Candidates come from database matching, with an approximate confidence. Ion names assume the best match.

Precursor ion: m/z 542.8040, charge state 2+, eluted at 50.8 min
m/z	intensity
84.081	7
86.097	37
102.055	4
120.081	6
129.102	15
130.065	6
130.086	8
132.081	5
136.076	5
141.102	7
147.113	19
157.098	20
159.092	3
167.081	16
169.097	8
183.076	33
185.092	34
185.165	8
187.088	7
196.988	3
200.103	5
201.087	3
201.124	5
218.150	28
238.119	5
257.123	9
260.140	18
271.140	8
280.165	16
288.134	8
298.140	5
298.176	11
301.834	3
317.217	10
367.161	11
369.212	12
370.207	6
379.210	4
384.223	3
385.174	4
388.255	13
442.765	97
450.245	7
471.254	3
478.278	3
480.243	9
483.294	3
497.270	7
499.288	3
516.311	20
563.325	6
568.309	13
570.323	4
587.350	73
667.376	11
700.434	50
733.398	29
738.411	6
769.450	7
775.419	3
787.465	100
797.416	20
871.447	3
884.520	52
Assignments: 147.11 y1 | 218.15 y2 | 317.22 y3 | 388.26 y4 | 516.31 y5 | 587.35 y6 | 700.43 y7 | 787.47 y8 | 884.52 y9 | 442.77 y9^2 | 478.28 y10^2 | 201.09 b2 | 298.14 b3 | 385.17 b4 | 129.10 y1-18 | 130.09 y1-17 | 201.12 y2-17 | 499.29 y5-17 | 570.32 y6-17 | 769.45 y8-18 | 183.08 b2-18 | 367.16 b4-18 | 480.24 b5-18 | 102.06 a1 | 141.10 int(AP-28) | 157.10 int(PS-28) | 167.08 int(PS-18) | 169.10 int(AP) | 185.09 int(PS) | 200.10 int(AQ) | 271.14 int(AQA) | 280.17 int(PSL-18) | 298.18 int(PSL) | 369.21 int(APSL) | 370.21 int(AQAV) | 384.22 int(LAQA) | 497.27 int(PSLAQ) | 568.31 int(PSLAQA) | 84.08 imm K-17 | 86.10 imm L/I
Best hit: [+42.0106]-SAPSLAQAVAK
Estimated confidence: 0.99
Modifications: acetylation on the N-terminus
Monoisotopic mass: 1083.5924 Da
Mass error: +0.9 ppm
Explained intensity: 81%
Cleavages seen: 10 of 10
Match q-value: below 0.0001
Organism: Sordaria macrospora
Observed mass: 1083.593 Da

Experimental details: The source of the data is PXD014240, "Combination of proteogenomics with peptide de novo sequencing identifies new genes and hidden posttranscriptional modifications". The origin of the sample is Sordaria macrospora. Conditions of this sample: strain: R19027 (wild type); genotype: wild type; genome: PRJNA391581; material: mycelium; time: 7 days; medium: BMM liquid medium; method: trypsin digestion, pH 8. Protease for the digest: trypsin.